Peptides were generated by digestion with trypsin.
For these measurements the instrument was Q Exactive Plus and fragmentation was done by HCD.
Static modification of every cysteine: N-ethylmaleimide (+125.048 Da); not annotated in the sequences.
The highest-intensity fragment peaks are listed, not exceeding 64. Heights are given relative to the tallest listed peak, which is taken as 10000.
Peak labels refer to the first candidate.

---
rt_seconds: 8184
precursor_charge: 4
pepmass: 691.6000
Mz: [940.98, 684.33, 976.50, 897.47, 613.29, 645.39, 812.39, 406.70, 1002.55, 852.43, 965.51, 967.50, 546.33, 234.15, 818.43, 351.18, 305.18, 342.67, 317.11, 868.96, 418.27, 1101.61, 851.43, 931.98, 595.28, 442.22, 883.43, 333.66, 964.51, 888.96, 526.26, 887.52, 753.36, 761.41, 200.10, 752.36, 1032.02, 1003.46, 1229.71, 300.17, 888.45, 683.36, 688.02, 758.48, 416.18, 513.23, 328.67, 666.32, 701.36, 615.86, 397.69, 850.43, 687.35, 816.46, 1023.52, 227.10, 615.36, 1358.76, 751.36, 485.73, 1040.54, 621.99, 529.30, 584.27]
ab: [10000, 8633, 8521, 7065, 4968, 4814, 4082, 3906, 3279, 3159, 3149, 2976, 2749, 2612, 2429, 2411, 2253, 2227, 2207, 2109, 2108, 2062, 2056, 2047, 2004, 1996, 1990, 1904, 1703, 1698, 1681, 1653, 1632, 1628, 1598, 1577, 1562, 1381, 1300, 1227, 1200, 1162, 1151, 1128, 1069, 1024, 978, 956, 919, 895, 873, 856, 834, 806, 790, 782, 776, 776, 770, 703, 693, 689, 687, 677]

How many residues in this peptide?
Residue count: 27.

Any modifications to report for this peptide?
The answer is no.

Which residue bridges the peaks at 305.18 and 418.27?
Difference 113.09, in line with leucine or isoleucine (L/I) (residue mass 113.08).

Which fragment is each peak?
y2 +SK 234.15 | y3 +A 305.18 | y4 +L 418.27 | y5 +Q 546.33 | y6 +V 645.39 | y7 +I 758.48 | y8 +E 887.52 | y9 +D 1002.55 | y10 +V 1101.61 | y11 +K 1229.71 | y11 2+ 615.36 | y12 +E 1358.76 | y13 2+ +Y 761.41 | y14 2+ +N 818.43 | y15 2+ +T 868.96 | y16 2+ +G 897.47 | y17 2+ +S 940.98 | y18 2+ +A 976.50 | y19 2+ +Q 1040.54 | b4 300.17 | b6 +PE 526.26 | b7 +S 613.29 | b8 +A 684.33 | b8 2+ 342.67 | b9 +Q 812.39 | b9 2+ 406.70 | b10 +A 883.43 | b10 2+ 442.22 | b11 2+ +S 485.73 | b20 2+ 1003.46 | y5-NH3 529.30 | y16-NH3 2+ 888.96 | y17-H2O 2+ 931.98 | y18-H2O 2+ 967.50 | y19-NH3 2+ 1032.02 | b7-H2O 595.28 | b8-H2O 666.32 | b8-H2O 2+ 333.66 | b9-H2O 2+ 397.69 | precursor-NH3 4+ 687.35 | internal-AQ 200.10 | internal-PE 227.10 | internal-ESAQ 416.18 | internal-PESAQ 513.23 | internal-PESAQA 584.27 | y11 2+ iso1 615.86

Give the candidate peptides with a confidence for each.
GGGKPESAQASGTNYEKVDEIVQLASK
Certainty: 99%